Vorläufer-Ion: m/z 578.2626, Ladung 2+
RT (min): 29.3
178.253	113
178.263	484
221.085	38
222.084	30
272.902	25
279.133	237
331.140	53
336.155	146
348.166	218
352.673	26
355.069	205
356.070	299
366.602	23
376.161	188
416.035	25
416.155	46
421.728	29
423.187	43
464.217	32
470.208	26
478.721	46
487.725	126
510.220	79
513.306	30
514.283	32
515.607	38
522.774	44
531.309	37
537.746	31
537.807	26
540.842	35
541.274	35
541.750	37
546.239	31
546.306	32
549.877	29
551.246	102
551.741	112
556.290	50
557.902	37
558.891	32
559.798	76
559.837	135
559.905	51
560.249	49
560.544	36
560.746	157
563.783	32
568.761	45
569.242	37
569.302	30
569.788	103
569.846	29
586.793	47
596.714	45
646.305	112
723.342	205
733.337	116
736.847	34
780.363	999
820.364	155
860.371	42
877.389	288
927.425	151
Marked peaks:
- 279.133: y2
- 336.155: y3
- 348.166: a4
- 376.161: b4
- 416.155: b5-NH3
- 423.187: y4
- 464.217: y9^2
- 478.721: b11-H2O^2
- 487.725: b11^2
- 510.220: y5
- 646.305: b7
- 723.342: y7
- 733.337: b8
- 780.363: y8
- 820.364: b9
- 860.371: b10-NH3
- 877.389: b10
- 927.425: y9
Candidates:
  GGNFGGRSSGPY (confidence 99%)
Formula: C49H70N16O17
Calculated monoisotopic mass: 1154.5105 Da
Matched intensity: 51%
Residues the ladder does not order: G1-N3, G6-R7

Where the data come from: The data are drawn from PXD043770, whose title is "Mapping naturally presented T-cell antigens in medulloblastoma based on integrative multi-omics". Sample: Homo sapiens. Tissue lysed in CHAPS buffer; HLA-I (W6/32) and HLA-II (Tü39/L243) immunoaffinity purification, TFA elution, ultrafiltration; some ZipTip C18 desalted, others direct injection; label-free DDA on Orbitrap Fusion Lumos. Digestion enzyme: none used. Measured on Orbitrap Fusion Lumos (CID).